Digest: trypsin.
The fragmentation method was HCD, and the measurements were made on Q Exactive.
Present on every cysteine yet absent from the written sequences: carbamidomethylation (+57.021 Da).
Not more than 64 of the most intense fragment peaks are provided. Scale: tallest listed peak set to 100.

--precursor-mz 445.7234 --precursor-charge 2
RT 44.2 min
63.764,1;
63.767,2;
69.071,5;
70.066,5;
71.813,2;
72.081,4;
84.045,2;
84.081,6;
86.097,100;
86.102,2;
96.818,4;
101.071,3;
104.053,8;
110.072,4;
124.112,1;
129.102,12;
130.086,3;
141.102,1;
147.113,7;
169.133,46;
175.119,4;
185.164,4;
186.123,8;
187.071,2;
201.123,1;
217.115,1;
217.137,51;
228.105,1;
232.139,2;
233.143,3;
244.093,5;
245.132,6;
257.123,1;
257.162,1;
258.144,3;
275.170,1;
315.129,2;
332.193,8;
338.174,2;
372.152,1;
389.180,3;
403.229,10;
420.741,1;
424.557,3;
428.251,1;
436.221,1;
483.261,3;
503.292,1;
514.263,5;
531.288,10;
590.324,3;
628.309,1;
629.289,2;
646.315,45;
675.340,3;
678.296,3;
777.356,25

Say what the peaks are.
y1 +K = 147.113 | y2 +Q = 275.170 | y3 +G = 332.193 | y4 +A = 403.229 | y5 +Q = 531.288 | y6 +D = 646.315 | y7 +M = 777.356 | y7²⁺ = 389.180 | b2 +IM = 245.132 | y1-H2O = 129.102 | y1-NH3 = 130.086 | y2-H2O = 257.162 | y2-NH3 = 258.144 | y5-NH3 = 514.263 | y6-H2O = 628.309 | y6-NH3 = 629.289 | a2 = 217.137 | internal DQ = 244.093 | internal QAG = 257.123 | internal DQA = 315.129 | internal DQAG = 372.152 | immonium Q-NH3 = 84.045 | immonium K-NH3 = 84.081 | immonium L/I = 86.097 | immonium Q = 101.071 | immonium M = 104.053

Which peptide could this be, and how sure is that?
* IMDQAGQK 99%

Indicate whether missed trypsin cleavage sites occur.
Missed cleavages: none.

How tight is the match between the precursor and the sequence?
Taking 445.7237 as the calculated m/z, the error equals -0.6 ppm.

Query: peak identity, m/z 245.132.
The signal at m/z 245.132 corresponds to b2, namely the first 2 residues (IM), charge 1+.